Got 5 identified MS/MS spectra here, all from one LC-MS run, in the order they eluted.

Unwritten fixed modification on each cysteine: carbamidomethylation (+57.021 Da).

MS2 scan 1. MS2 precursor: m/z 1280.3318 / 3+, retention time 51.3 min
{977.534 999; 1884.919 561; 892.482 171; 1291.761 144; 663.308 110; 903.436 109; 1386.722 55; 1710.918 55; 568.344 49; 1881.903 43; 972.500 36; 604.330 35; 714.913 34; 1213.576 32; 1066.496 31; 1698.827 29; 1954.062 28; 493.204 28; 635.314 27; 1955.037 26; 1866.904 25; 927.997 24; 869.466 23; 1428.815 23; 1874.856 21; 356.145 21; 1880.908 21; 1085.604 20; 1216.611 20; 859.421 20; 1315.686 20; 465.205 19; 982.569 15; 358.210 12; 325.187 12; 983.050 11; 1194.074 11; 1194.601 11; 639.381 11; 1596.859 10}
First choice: MEKIWHHTFYNELRVAPEEHPVLLTEAPLNPK
ID confidence: 0.90
Modified residues: none; Theoretical neutral mass: 3837.9665 Da; Backbone bonds with an ion: 9 of 31
Fragment assignments:
358.210: y3
568.344: y5
639.381: y6
869.466: y8
1291.761: y12
1428.815: y13
714.913: y13++
892.482: y16++
927.997: y17++
1954.062: y18
977.534: y18++
325.187: int PLN
356.145: int PEE
493.204: int PEEH

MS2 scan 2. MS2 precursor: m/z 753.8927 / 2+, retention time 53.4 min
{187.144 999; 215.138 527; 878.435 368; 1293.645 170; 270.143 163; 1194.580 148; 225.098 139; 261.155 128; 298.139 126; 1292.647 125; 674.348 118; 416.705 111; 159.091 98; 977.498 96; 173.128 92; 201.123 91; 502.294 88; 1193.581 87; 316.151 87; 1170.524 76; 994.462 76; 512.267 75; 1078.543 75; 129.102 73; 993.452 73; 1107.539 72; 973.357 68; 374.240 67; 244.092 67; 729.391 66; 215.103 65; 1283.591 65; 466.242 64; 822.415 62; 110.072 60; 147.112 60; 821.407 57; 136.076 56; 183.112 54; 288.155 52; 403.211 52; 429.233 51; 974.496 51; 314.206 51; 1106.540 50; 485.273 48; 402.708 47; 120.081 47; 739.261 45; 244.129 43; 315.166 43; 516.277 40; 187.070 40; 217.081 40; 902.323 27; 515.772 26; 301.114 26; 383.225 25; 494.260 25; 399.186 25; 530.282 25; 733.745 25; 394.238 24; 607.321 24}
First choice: TIVN[Deamidated]TVGFGDQINK
ID confidence: 0.99
Modified residues: deamidation on N4; Theoretical neutral mass: 1505.7726 Da; Backbone bonds with an ion: 11 of 13
Fragment assignments:
147.112: y1
261.155: y2
374.240: y3
502.294: y4
674.348: y6
821.407: y7
878.435: y8
977.498: y9
1078.543: y10
1193.581: y11
1292.647: y12
215.138: b2
314.206: b3
429.233: b4
530.282: b5
129.102: y1-H2O
244.129: y2-NH3
485.273: y4-NH3
512.267: b5-H2O
187.144: a2
173.128: int TV-CO
183.112: int TV-H2O
201.123: int TV
215.103: int VN[Deamidated]
217.081: int N[Deamidated]T
244.092: int DQ
298.139: int VN[Deamidated]T-H2O
301.114: int GDQ
316.151: int VN[Deamidated]T
120.081: Imm-F
1293.645: y12 isotope

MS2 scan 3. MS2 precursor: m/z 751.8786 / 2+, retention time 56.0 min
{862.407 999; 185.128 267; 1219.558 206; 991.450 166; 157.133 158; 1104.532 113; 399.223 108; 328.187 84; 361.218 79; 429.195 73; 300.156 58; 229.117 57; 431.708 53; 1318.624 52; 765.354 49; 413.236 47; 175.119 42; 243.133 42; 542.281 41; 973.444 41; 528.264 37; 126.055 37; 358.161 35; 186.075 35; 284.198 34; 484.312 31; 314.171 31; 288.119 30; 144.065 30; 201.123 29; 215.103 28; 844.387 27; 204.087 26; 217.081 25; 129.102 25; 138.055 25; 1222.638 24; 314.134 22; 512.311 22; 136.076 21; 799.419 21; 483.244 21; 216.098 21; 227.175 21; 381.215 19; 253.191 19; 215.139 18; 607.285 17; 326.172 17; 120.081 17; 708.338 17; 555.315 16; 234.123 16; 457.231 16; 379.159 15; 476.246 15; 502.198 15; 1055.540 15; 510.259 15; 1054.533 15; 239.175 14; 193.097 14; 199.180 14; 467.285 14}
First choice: ALVDLEPGTMDSVR
ID confidence: 0.99
Modified residues: none; Theoretical neutral mass: 1501.7446 Da; Backbone bonds with an ion: 11 of 13
Fragment assignments:
175.119: y1
361.218: y3
476.246: y4
607.285: y5
708.338: y6
765.354: y7
862.407: y8
431.708: y8++
991.450: y9
1104.532: y10
1219.558: y11
1318.624: y12
185.128: b2
284.198: b3
399.223: b4
512.311: b5
973.444: y9-H2O
381.215: b4-H2O
157.133: a2
484.312: a5
201.123: int DL-CO
215.103: int VD
215.139: int LE-CO
229.117: int DL
243.133: int LE
328.187: int LVD
358.161: int DLE
457.231: int VDLE
502.198: int PGTMD

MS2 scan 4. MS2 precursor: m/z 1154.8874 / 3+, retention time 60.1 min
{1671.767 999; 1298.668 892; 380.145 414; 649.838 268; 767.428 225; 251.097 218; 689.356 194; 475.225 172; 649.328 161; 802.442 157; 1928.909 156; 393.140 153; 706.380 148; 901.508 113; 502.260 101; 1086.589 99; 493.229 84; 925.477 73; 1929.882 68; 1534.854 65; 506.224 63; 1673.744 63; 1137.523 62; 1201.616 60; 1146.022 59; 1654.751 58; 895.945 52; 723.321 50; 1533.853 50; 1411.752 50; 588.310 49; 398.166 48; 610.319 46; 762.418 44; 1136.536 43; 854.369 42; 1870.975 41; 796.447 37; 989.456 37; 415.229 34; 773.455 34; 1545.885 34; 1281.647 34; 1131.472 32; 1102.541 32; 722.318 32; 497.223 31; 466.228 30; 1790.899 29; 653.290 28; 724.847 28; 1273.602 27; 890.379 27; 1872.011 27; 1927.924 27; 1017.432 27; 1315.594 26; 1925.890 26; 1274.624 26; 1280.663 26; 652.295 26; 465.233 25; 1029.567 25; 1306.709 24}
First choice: [Carbamyl]-EQEMVRAAASSSPERSYELPDGQVITIGNER
ID confidence: 0.90
Modified residues: carbamylation on the N-terminus; Theoretical neutral mass: 3461.6481 Da; Backbone bonds with an ion: 11 of 30
Fragment assignments:
475.225: y4
588.310: y5
689.356: y6
802.442: y7
901.508: y8
1029.567: y9
1086.589: y10
1201.616: y11
1298.668: y12
649.838: y12++
1411.752: y13
706.380: y13++
1790.899: y16
895.945: y16++
1280.663: y12-H2O
1281.647: y12-NH3
1654.751: b15-H2O
380.145: int SYE
398.166: int PDGQ
493.229: int SYEL
610.319: int PDGQVI

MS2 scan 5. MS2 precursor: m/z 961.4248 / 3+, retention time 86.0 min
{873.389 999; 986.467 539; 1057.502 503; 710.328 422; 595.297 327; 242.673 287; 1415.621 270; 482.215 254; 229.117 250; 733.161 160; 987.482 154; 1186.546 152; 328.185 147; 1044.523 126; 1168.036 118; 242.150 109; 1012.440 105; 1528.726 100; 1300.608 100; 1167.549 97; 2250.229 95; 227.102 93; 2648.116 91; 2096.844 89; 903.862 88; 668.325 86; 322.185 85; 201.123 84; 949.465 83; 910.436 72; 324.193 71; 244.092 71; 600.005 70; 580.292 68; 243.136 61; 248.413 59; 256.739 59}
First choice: QLVENTDETYCIDNEALYDICFR at M+1
ID confidence: 0.85
Also possible: something unlisted, 0.15
Modified residues: only the fixed ones; Theoretical neutral mass: 2880.2582 Da; Backbone bonds with an ion: 12 of 22
Fragment assignments:
322.185: y2
482.215: y3
595.297: y4
710.328: y5
873.389: y6
986.467: y7
1057.502: y8
1186.546: y9
1300.608: y10
1415.621: y11
1528.726: y12
242.150: b2
324.193: b3-NH3
668.325: b6-NH3
1012.440: b9-H2O
201.123: int VE-CO
229.117: int VE
244.092: int EN

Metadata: Derived from Homo sapiens. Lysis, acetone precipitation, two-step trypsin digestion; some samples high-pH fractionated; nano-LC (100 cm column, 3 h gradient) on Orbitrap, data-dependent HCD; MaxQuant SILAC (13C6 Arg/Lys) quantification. Conditions of this sample: strain: HCA2-hTert; material: primary fibroblasts; genotype: ATG7 knockout; treatment: heavy SILAC labeling (13C6 Arg, 13C6 Lys); time: 2 days of labeling; medium: SILAC MEM with 15% dialyzed FBS; setting: confluent quiescent culture. MS/MS fragmentation: HCD.